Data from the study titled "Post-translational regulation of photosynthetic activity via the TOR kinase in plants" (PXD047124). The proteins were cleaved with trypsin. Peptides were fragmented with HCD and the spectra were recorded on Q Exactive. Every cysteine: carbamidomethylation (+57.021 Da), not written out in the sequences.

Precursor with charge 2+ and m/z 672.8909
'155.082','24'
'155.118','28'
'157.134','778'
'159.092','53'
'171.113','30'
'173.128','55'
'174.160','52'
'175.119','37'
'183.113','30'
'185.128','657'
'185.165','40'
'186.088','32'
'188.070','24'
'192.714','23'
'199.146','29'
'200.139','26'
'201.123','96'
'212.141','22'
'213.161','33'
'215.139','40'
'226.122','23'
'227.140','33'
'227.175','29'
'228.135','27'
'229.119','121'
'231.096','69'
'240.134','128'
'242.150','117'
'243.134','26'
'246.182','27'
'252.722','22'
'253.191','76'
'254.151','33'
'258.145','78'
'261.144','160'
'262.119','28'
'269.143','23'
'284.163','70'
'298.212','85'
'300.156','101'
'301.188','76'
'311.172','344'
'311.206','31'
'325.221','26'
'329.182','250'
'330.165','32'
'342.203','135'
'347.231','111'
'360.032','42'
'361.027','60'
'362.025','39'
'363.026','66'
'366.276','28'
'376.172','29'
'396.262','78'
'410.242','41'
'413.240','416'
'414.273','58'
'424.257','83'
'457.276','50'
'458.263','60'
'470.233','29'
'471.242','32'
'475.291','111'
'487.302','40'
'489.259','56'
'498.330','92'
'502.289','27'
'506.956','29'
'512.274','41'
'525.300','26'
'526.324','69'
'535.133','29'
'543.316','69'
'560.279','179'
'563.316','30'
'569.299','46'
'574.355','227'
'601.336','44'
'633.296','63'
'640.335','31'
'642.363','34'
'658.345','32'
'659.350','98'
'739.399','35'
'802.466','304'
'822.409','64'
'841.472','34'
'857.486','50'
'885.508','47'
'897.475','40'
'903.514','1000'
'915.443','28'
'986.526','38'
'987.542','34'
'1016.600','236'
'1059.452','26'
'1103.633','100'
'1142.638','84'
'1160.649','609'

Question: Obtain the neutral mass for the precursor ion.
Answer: 1343.767 Da = 2 × (m/z − 1.00728).

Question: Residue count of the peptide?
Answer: Number of residues: 13.

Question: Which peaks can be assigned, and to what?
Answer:
y2+	246.182
y3+	347.231
y4+	475.291
y5+	574.355
y7+	802.466
y8+	903.514
y9+	1016.600
y10+	1103.633
y11+	1160.649
b2+	185.128
b3+	242.150
b4+	329.182
b6+	543.316
y4-H2O+	457.276
y4-NH3+	458.263
y8-H2O+	885.508
y11-H2O+	1142.638
b4-H2O+	311.172
b5-H2O+	424.257
b6-H2O+	525.300
a2+	157.134
a4+	301.188
int(LG)	171.113
int(SI-CO)	173.128
int(SI-H2O)	183.113
int(VV)	199.146
int(VQ-CO)	200.139
int(SI)	201.123
int(IT)	215.139
int(VQ)	228.135
int(EV)	229.119
int(TE)	231.096
int(LGS-H2O)	240.134
int(LGS)	258.145
int(TEV)	330.165

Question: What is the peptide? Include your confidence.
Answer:
* ALGSITEVVQTVK, 99%

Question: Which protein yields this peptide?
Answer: non-specific serine/threonine protein kinase (LOC104250174, A0A1U7Z0Z6, Nicotiana sylvestris), residues 300 to 312 (other genes whose proteins hold it: 2).

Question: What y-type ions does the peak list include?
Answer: y2, y3, y4, y5, y7, y8, y9, y10 and y11.

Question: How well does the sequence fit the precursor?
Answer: Compared with the calculated m/z (672.8903), the error amounts to +0.9 ppm.

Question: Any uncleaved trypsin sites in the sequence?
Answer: Zero missed sites.